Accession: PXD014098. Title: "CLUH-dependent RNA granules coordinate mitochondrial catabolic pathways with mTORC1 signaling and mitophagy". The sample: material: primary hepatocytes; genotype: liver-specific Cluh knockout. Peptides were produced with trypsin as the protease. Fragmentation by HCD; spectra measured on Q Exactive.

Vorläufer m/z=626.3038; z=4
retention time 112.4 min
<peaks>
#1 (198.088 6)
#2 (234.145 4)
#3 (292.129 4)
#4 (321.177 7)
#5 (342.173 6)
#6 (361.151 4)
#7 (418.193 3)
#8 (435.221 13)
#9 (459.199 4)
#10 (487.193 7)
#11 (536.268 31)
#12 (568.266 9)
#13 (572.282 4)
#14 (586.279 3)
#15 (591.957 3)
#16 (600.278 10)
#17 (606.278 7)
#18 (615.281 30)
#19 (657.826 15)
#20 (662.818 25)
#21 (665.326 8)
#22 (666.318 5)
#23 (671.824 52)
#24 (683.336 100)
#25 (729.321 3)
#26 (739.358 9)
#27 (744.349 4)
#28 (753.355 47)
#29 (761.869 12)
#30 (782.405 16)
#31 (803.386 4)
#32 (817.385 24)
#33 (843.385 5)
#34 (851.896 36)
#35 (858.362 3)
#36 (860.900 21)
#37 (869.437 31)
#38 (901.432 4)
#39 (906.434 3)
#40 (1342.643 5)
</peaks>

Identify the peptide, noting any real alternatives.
{"FSDHIEEGRASIYQSVFTNSSK": "very high, 99%"}

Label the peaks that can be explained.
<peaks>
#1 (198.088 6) n/a
#2 (234.145 4) y2
#3 (292.129 4) internal YQ
#4 (321.177 7) y3
#5 (342.173 6) y6^2
#6 (361.151 4) n/a
#7 (418.193 3) y4-17
#8 (435.221 13) y4
#9 (459.199 4) a4
#10 (487.193 7) b4
#11 (536.268 31) y5
#12 (568.266 9) n/a
#13 (572.282 4) a5
#14 (586.279 3) n/a
#15 (591.957 3) n/a
#16 (600.278 10) b5
#17 (606.278 7) b11-18^2
#18 (615.281 30) b11^2
#19 (657.826 15) n/a
#20 (662.818 25) b12-18^2
#21 (665.326 8) y6-18
#22 (666.318 5) n/a
#23 (671.824 52) b12^2
#24 (683.336 100) y6
#25 (729.321 3) b6
#26 (739.358 9) n/a
#27 (744.349 4) b13-18^2
#28 (753.355 47) b13^2
#29 (761.869 12) n/a
#30 (782.405 16) y7
#31 (803.386 4) n/a
#32 (817.385 24) b14^2
#33 (843.385 5) n/a
#34 (851.896 36) b15-18^2
#35 (858.362 3) b7
#36 (860.900 21) b15^2
#37 (869.437 31) y8
#38 (901.432 4) b16-18^2
#39 (906.434 3) n/a
#40 (1342.643 5) b12
</peaks>

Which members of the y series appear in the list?
y2, y3, y4, y5, y6, y7 and y8.

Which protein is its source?
Flavin-containing monooxygenase 3 (Fmo3, P97501), residues 43 to 64.

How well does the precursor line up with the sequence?
The m/z should be 626.3028 in theory, so the error is +1.5 ppm.

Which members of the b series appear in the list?
b4, b5, b6, b7, b11, b12, b13, b14 and b15.